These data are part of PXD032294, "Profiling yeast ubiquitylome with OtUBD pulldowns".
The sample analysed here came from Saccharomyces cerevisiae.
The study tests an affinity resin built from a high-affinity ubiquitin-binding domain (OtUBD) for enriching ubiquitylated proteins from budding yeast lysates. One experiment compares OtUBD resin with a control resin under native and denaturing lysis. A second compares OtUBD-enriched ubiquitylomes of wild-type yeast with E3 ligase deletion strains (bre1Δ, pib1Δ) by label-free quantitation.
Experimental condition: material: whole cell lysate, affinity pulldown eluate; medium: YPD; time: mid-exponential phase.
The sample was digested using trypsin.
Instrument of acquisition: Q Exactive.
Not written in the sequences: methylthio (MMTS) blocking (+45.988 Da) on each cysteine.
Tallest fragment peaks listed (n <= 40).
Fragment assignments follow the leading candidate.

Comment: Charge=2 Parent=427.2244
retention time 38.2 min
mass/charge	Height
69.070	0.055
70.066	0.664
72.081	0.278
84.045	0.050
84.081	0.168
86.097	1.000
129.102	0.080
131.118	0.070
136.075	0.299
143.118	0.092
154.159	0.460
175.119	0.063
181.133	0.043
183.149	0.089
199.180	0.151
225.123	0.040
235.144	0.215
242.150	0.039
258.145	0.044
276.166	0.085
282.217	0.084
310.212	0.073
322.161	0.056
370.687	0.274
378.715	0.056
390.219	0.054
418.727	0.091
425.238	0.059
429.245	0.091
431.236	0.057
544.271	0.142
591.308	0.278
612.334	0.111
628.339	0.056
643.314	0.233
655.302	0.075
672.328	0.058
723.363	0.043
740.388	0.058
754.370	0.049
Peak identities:
175.12: y1
276.17: y2
591.31: y5
754.37: y6
431.24: b4-H2O
235.14: a2
72.08: imm V
84.05: imm E-H2O
136.08: imm Y
Call: VYSVETR
Confidence in the match: confident, 98%
Modifications: none; Monoisotopic mass: 852.4341 Da; Error: +0.1 ppm; Intensity explained: 23%; Protein match: NET1-associated nuclear protein 1 (NAN1, Q02931); Position in protein: 54-60; Protein's organism: Saccharomyces cerevisiae; Measured neutral mass: 852.434 Da; Residues the ladder does not order: S3-E5